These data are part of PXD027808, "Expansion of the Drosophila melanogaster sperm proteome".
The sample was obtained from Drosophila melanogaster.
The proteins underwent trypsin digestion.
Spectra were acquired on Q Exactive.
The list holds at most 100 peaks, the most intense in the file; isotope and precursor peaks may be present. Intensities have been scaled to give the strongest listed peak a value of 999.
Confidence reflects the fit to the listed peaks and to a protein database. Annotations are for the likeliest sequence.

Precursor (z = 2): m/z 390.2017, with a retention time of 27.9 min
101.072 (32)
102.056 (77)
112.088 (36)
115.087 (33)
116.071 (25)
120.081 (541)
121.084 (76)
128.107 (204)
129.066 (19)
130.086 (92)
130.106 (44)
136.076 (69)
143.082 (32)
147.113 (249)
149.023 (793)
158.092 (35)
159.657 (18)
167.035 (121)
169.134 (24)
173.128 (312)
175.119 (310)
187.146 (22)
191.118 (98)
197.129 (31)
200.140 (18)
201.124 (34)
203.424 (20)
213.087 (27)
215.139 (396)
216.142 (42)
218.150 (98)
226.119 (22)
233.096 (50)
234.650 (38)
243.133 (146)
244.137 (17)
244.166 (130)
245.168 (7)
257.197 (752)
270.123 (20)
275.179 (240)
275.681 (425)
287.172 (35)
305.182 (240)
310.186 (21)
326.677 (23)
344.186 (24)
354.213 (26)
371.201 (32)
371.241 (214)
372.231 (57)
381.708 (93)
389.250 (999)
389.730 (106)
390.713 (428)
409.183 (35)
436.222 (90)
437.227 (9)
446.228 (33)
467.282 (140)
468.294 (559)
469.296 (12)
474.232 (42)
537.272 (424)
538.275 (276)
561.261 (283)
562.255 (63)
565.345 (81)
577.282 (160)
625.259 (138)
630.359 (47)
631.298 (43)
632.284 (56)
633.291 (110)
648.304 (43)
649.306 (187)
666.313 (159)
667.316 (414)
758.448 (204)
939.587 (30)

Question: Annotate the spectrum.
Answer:
147.113	y(1)
218.150	y(2)
305.182	y(3)
436.222	y(4)
537.272	y(5)
666.313	y(6)
243.133	b(2)
562.255	b(5)
633.291	b(6)
130.086	y(1)-NH3
200.140	y(2)-H2O
201.124	y(2)-NH3
287.172	y(3)-H2O
648.304	y(6)-H2O
215.139	a(2)
102.056	E immonium
216.142	a(2)+i
244.137	b(2)+i
437.227	y(4)+i
538.275	y(5)+i

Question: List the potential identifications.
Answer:
1. IETMSAK: 99%

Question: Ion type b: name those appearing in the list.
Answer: b2, b5 and b6.

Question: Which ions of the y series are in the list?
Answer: y1, y2, y3, y4, y5 and y6.